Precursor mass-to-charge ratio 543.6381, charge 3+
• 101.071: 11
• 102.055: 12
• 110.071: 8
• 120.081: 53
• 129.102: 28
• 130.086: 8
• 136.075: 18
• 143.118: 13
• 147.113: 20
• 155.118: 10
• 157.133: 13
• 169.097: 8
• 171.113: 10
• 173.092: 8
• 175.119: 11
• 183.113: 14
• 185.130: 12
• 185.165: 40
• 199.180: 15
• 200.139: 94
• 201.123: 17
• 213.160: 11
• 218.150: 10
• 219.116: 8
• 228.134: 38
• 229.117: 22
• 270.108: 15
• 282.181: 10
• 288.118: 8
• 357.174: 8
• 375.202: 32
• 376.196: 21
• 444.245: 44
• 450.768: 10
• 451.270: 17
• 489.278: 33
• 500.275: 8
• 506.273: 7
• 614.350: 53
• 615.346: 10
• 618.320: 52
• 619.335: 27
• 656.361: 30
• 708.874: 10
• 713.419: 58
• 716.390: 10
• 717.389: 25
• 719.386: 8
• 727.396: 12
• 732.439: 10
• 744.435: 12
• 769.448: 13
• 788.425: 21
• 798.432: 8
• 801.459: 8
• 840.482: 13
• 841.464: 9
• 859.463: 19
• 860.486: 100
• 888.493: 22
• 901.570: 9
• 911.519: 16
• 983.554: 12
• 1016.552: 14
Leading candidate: IVDTALQSFVTHGIK (0.90)
Monoisotopic mass: 1627.8934 Da | Intensity explained: 18% | Cleavages seen: 6 of 14 | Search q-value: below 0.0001 | Measured neutral mass: 1627.892 Da | Residues the ladder does not order: I1-V2, D3-A5, F9-I14
What each peak is:
* 101.071 = Q immonium
* 110.071 = H immonium
* 120.081 = F immonium
* 129.102 = y1-H2O
* 130.086 = y1-NH3
* 147.113 = y1
* 185.165 = a2
* 213.160 = b2
* 500.275 = b5
* 708.874 = y13 2+
* 801.459 = y7
* 888.493 = y8
* 1016.552 = y9
Looks chimeric with: IKDDAIIAAVELSNR, charge 3, m/z 543.31; its peaks: y1 175.119, y3 376.196, y4 489.278, y5 618.320, b6 656.361, y6 717.389, b7 769.448, y7 788.425, b8 840.482, y8 859.463, b9 911.519

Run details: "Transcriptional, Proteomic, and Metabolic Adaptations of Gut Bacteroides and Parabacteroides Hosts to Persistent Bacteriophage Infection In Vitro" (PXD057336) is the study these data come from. Proteins were proteolysed with trypsin. Instrument: Orbitrap Exploris 480; fragmentation: HCD.